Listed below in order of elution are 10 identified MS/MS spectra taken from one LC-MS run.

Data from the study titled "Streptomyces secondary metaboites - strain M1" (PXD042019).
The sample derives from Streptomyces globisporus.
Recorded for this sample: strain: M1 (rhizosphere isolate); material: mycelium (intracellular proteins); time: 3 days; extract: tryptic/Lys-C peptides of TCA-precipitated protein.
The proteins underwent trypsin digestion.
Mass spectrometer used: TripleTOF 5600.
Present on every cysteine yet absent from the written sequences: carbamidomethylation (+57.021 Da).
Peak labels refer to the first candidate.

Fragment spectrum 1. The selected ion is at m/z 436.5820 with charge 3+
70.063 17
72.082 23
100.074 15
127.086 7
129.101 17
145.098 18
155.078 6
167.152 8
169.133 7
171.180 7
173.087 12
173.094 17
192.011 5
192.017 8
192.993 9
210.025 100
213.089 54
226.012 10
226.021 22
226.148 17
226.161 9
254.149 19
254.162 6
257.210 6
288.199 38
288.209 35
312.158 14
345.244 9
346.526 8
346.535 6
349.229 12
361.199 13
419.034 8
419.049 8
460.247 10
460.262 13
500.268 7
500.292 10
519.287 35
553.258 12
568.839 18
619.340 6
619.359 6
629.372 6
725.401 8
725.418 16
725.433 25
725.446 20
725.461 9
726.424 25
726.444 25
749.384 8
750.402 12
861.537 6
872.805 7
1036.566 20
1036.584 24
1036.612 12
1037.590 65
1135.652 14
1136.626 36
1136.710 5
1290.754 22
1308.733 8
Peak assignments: y2 +LR (288.199), y4 +PD (500.292), y6 +PK (725.433), y9 +PDV (1036.584), y10 +V (1135.652), b2 +AT (173.094), b3-H2O (254.149), a2 (145.098), imm(P) (70.063), imm(V) (72.082)
Top candidate: ATVPDVPKPDLR 0.90
Theoretical neutral mass: 1306.7245 Da
Bond coverage: 5 of 11

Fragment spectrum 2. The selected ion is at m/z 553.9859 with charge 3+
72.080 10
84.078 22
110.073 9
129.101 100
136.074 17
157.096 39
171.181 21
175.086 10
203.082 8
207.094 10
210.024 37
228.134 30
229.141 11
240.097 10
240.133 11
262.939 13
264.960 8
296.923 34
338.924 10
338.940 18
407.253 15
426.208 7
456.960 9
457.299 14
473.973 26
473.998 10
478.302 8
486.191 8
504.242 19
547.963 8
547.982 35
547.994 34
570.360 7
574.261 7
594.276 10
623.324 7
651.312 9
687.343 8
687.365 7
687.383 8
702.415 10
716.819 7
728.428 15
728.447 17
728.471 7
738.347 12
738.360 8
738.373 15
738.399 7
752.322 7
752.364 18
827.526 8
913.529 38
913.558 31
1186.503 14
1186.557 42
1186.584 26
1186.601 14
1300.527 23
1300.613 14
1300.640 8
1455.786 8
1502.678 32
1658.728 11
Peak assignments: y5^2 (229.141), y6 +I (570.360), y8 +TG (728.428), y10^2 +KV (478.302), y14^2 (702.415), y1-H2O (129.101), b2-NH3 (240.097), b5-H2O (574.261), b6-H2O (687.343), prec-H2O^3 (547.982), imm(V) (72.080), imm(Y) (136.074)
Top candidate: QQYTAIKVTGIPAAAK 0.90
Theoretical neutral mass: 1658.9356 Da
Bond coverage: 5 of 15
Apparently also in the isolation window: GVAMNPVDHPHGGGEGK (3+, m/z 553.60): b2 (157.096), b3 (228.134), y6 (504.242), y8 (738.347), y12 (1186.557), y15 (1502.678)

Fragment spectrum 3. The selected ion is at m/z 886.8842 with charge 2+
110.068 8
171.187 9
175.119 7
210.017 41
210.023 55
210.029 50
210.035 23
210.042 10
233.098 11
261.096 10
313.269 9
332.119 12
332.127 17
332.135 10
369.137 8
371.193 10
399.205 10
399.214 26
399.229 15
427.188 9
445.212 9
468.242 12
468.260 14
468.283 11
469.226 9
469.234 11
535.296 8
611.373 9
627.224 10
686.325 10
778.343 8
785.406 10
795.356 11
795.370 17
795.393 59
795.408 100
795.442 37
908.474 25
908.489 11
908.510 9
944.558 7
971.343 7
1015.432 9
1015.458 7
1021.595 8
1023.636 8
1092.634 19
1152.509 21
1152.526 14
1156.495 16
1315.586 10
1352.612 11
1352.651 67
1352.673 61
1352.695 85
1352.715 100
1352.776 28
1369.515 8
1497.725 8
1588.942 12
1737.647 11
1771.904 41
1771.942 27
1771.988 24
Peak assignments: y4 (468.260), y6 +SM (686.325), y7 +V (785.406), y9 +DD (1015.458), y10 +H (1152.509), y11 +Y (1315.586), b9-NH3 (971.343), b11-H2O (1156.495)
Top candidate: NANSAYHDDVSMPHSK 0.90
Theoretical neutral mass: 1771.7584 Da
Bond coverage: 6 of 15

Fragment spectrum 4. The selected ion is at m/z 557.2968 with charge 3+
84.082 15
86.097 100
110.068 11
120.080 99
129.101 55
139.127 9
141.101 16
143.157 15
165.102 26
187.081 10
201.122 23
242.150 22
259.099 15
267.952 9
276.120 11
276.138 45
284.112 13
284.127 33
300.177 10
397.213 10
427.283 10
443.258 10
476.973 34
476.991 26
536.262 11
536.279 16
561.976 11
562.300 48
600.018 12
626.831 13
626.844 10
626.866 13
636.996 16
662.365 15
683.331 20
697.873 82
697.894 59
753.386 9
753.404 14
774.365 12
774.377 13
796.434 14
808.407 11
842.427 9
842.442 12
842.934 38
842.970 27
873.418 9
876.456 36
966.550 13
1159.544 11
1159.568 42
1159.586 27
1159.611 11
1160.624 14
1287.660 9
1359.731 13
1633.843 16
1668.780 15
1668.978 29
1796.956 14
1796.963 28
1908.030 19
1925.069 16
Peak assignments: y8 (966.550), y11^2 +TGQ (626.844), y12^2 +A (662.365), y13^2 +A (697.873), b2 +FQ (276.138), y1-H2O (129.101), b14-H2O^2 (753.386), imm(K-NH3) (84.082), imm(L/I) (86.097), imm(F) (120.080)
Top candidate: FQAATGQLENHGRLK 0.90
Theoretical neutral mass: 1668.8696 Da
Bond coverage: 4 of 14

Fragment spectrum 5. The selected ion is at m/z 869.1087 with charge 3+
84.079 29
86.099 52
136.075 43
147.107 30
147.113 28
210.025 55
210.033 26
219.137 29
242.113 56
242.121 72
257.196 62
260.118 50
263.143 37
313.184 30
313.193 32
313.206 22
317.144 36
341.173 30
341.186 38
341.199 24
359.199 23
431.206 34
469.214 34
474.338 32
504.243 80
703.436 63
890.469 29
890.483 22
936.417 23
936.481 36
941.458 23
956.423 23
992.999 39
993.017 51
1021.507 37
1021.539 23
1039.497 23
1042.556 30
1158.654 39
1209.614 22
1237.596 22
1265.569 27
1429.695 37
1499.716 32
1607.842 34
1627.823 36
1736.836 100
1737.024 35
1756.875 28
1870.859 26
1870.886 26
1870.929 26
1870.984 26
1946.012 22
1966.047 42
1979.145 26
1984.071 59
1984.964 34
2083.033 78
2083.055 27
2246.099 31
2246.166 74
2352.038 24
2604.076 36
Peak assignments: y1 +K (147.113), y4 +TLL (474.338), y8 (890.483), y9 +M (1021.539), y15 (1627.823), y16 +E (1756.875), y18 +LD (1984.964), y18^2 (992.999), b4 (359.199), b3-H2O (242.113), b4-H2O (341.186), b5-H2O (504.243), b14-H2O (1429.695), imm(L/I) (86.099), imm(Y) (136.075)
Top candidate: TGTVYVLDEPTTGLHMSDVDTLLK 0.90
Theoretical neutral mass: 2604.2993 Da
Bond coverage: 8 of 23

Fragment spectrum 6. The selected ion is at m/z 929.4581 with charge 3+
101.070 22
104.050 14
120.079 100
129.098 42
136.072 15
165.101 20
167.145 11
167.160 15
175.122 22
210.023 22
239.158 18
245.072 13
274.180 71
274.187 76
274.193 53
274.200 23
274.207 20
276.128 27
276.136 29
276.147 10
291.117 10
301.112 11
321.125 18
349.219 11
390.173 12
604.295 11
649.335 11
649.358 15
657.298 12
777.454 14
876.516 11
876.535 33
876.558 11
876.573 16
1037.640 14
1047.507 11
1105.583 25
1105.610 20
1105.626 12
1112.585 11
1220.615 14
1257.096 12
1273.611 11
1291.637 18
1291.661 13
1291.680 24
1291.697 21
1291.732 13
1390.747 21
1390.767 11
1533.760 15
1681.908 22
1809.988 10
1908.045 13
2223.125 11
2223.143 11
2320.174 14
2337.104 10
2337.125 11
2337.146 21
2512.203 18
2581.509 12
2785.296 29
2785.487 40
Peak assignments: y1 +R (175.122), y2 +V (274.187), y5 +FID (649.358), y6 +K (777.454), y7 +V (876.535), y9 +ND (1105.610), y10 +D (1220.615), y11 +A (1291.661), y12 +V (1390.747), y14 +KY (1681.908), y15 +Q (1809.988), y19^2 (1112.585), b2 +[Acetyl]-MF (321.125), b21^2 (1257.096), y20-H2O (2320.174), imm(Q) (101.070), imm(M) (104.050), imm(F) (120.079)
Top candidate: [Acetyl]-MFQNADEVQKYVADNDVKFIDVR 0.99
Theoretical neutral mass: 2785.3381 Da
Bond coverage: 13 of 22

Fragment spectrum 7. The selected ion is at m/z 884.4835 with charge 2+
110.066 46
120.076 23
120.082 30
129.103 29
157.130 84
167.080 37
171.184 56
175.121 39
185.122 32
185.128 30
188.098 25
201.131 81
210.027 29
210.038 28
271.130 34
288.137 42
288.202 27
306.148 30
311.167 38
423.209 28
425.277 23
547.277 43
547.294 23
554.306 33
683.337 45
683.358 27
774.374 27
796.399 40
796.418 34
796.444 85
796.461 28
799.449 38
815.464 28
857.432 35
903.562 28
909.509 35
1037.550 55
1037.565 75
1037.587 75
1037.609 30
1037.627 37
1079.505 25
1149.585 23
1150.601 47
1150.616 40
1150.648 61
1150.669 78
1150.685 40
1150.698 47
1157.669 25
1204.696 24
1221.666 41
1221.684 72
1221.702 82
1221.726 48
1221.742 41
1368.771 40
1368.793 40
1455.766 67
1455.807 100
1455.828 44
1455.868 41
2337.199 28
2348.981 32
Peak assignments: y1 +R (175.121), y2 +L (288.202), y4 +EH (554.306), y5 +E (683.337), y6 +L (796.444), y7 +L (909.509), y8 +Q (1037.565), y9 +L (1150.648), y10 +A (1221.702), y11 +F (1368.771), y12 +S (1455.807), b2 +AL (185.128), b5 +QSF (547.294), internal SFA-H2O (288.137), internal SFA (306.148), imm(F) (120.082)
Top candidate: ALQSFALQLLEEHLR 0.90
Theoretical neutral mass: 1766.9679 Da
Bond coverage: 12 of 14

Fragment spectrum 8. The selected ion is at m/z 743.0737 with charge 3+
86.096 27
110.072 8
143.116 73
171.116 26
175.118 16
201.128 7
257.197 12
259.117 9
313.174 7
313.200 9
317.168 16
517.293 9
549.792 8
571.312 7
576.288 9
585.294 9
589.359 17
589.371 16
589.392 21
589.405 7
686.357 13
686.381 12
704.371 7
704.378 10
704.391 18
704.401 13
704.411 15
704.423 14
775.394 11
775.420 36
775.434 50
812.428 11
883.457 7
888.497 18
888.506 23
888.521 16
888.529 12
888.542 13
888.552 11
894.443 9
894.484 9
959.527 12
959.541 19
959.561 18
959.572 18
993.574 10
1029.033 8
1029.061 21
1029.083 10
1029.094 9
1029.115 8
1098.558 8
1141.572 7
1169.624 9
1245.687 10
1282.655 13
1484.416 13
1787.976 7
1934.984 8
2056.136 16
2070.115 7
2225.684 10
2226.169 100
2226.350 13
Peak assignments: y1 +R (175.118), y5 (589.371), y6 +D (704.391), y7 +A (775.434), y8 +L (888.521), y9 +A (959.561), y12 +TGQ (1245.687), y19^2 (1029.061), b2 +AV (171.116), y6-H2O (686.381), a2 (143.116), imm(L/I) (86.096)
Top candidate: AVPSKLAWETGQALADSLLTR 0.90
Theoretical neutral mass: 2226.2008 Da
Bond coverage: 8 of 20

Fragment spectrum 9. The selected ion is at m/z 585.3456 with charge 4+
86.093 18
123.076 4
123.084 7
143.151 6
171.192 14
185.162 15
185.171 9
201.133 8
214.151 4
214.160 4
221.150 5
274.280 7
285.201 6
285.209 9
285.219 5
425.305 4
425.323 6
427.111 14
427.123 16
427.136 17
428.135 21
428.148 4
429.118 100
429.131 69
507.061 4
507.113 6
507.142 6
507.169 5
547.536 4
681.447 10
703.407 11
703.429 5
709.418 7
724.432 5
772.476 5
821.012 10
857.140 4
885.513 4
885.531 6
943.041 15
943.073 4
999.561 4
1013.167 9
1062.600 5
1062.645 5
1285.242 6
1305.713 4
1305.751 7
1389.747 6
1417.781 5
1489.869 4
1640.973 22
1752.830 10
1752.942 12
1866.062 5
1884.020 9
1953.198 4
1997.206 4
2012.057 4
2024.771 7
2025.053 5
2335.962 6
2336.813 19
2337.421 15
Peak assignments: y9 (1062.600), y13^2 (772.476), y14 +P (1640.973), y14^2 (821.012), y15^2 +E (885.531), y16^2 +D (943.041), y17^2 +I (999.561), y18^3 +Q (709.418), a2 (185.162)
Top candidate: LVQIDEPLLRVPQLAIHLDR 0.90
Theoretical neutral mass: 2337.3532 Da
Bond coverage: 7 of 19

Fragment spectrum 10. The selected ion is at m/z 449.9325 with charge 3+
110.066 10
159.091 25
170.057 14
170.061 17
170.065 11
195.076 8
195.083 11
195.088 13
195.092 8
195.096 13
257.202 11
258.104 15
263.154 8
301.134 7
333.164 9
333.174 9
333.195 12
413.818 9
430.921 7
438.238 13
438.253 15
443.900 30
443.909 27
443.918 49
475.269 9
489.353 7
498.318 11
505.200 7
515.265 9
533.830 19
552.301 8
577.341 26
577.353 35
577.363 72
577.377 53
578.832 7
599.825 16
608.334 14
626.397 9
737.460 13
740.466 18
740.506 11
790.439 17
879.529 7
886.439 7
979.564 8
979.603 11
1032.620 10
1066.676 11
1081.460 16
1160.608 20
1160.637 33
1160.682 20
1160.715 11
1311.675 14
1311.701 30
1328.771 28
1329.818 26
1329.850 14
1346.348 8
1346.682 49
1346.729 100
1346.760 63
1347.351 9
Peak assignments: y6 (740.466), y8^2 +VR (498.318), y9 +A (1066.676), y9^2 (533.830), y10^2 +S (577.353), b2 +GH (195.088), b6 (608.334), y5-NH3 (626.397), y7-NH3 (879.529), b11-NH3^2 (578.832)
Top candidate: GHSAVRPIILER 0.90
Theoretical neutral mass: 1346.7783 Da
Bond coverage: 4 of 11